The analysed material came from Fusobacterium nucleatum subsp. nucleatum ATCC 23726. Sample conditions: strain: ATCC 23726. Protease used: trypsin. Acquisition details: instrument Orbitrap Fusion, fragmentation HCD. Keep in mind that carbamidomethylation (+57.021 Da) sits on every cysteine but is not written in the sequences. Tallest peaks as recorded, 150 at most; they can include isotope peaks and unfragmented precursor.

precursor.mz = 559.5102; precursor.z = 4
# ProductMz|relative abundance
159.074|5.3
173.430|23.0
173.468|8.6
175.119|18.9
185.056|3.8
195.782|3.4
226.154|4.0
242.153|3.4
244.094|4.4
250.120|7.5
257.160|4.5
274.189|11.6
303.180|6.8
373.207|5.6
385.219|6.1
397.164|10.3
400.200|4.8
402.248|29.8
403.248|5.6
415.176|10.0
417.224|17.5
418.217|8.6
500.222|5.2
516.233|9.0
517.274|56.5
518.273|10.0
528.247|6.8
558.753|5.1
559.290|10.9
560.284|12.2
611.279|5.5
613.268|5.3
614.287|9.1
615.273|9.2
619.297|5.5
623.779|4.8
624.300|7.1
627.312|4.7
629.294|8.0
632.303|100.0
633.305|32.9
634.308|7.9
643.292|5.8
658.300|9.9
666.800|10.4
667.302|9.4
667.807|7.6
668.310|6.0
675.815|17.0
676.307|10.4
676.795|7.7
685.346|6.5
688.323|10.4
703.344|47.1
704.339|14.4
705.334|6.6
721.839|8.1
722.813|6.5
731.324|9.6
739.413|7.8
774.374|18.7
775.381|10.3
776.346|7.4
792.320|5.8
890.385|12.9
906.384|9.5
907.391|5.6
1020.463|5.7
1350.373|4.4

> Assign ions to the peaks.
175.119 = y1 +R, 274.189 = y2 +V, 402.248 = y3 +Q, 517.274 = y4 +D, 632.303 = y5 +D, 703.344 = y6 +A, 774.374 = y7 +A, 415.176 = b3 +NYH, 629.294 = b5 +TL, 792.320 = b6 +M(+31.99), 906.384 = b7 +N, 623.779 = b10²⁺ +PKD, 731.324 = b12²⁺ +SQ, 257.160 = y2-NH3, 385.219 = y3-NH3, 614.287 = y5-H2O, 615.273 = y5-NH3, 397.164 = b3-H2O, 658.300 = b11-H2O²⁺, 722.813 = b12-NH3²⁺, 250.120 = a2, 226.154 = internal PK, 244.094 = internal DQ, 627.312 = internal PKDSQA, 403.248 = y3 M+1, 518.273 = y4 M+1, 633.305 = y5 M+1, 634.308 = y5 M+2, 775.381 = y7 M+1, 907.391 = b7 M+1

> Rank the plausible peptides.
NYHTLM(+31.99)NPKDSQAADDQVR (prob. 0.85)

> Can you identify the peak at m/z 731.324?
The signal at m/z 731.324 is annotated b12²⁺: the first 12 residues (NYHTLMNPKDSQ), charge 2+.

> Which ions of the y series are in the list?
y1, y2, y3, y4, y5, y6 and y7.

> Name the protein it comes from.
Major outer membrane protein (HMPREF0397_1003, D5RCR8), residues 114 to 132.